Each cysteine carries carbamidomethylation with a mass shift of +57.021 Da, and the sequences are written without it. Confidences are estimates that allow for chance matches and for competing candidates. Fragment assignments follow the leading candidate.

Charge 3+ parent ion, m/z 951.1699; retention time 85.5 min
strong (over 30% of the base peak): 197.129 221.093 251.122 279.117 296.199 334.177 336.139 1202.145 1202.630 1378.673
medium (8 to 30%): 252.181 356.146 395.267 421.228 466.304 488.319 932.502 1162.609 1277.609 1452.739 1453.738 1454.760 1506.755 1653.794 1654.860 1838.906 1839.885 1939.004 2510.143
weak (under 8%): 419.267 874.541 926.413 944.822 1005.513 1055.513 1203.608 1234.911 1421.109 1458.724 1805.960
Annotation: 488.319 (y4), 932.502 (y8), 1162.609 (y10 +TE), 1277.609 (y11 +D), 1378.673 (y12 +T), 1506.755 (y13 +K), 1838.906 (y16 +NAF), 1202.145 (y22++), 279.117 (b2 +MF), 336.139 (b3 +G), 251.122 (a2), 197.129 (int. PV), 296.199 (int. PVV), 395.267 (int. PVVV), 466.304 (int. PVVVA)
Proposed peptide: MFGIPVVVAVNAFKTDTESELDLISR
Certainty: strong, 90%
Modified residues: none
Elemental formula: C128H207N31O40S
Monoisotopic mass: 2850.4837 Da
Mass error: +1.5 ppm
Matched intensity: 57%
From protein: C-1-tetrahydrofolate synthase, cytoplasmic (MTHFD1, P11586)
Location: 747-772
Organism: Homo sapiens
Precursor neutral mass: 2850.488 Da
Stretches of unproven order: M1-F2, P5-V10, N11-F13, T17-E18, S19-D22, L23-R26

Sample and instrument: organism=Homo sapiens. Sample details: material: cultured colon cancer cells; method: Q Exactive LC-MS/MS. Proteins were digested with trypsin. For these spectra the fragmentation method was HCD.